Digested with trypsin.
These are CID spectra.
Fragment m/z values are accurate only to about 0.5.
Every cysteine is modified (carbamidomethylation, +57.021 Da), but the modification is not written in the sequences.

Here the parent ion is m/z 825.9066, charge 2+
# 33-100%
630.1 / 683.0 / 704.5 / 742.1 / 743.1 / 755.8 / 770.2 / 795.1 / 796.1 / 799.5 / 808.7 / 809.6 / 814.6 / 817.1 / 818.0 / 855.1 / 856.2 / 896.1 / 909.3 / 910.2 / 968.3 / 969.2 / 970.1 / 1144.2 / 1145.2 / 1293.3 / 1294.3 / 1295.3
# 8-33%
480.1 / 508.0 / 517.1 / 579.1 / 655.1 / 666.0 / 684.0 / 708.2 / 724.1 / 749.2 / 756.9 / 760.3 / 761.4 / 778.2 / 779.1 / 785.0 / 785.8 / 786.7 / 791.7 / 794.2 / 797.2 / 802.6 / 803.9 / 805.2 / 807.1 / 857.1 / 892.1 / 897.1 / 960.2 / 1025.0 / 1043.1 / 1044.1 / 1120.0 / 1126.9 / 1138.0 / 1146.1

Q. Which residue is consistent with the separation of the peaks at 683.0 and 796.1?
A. With a residue mass of 113.1, leucine or isoleucine (L/I) matches the gap of 113.1.

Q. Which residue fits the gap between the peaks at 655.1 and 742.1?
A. The spacing comes out at 87.0. That corresponds to serine (S), residue mass 87.0.

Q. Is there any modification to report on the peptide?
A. Yes. Present: oxidation on M12.

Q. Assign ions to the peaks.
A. y_4+ = 508.0, y_5+ +F = 655.1, y_6+ +S = 742.1, y_7+ +I = 855.1, y_8+ +I = 968.3, y_11+ +PEV = 1293.3, b_6+ = 683.0, b_7+ +I = 796.1, b_8+ +I = 909.3, y_6-H2O+ = 724.1, b_6-NH3+ = 666.0, b_7-H2O+ = 778.2, b_7-NH3+ = 779.1, b_8-NH3+ = 892.1, parent-H2O++ = 817.1, b_6+ isotope = 684.0, y_6+ isotope = 743.1, b_7+ isotope = 797.2, b_8+ isotope = 910.2, y_8+ isotope = 969.2

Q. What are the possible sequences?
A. NENPEVIISFDM[Oxidation]VK
Reliability: very strong

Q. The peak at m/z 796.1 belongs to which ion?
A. At m/z 796.1 the ion is b_7+, which denotes the first 7 residues (NENPEVI), charge 1+.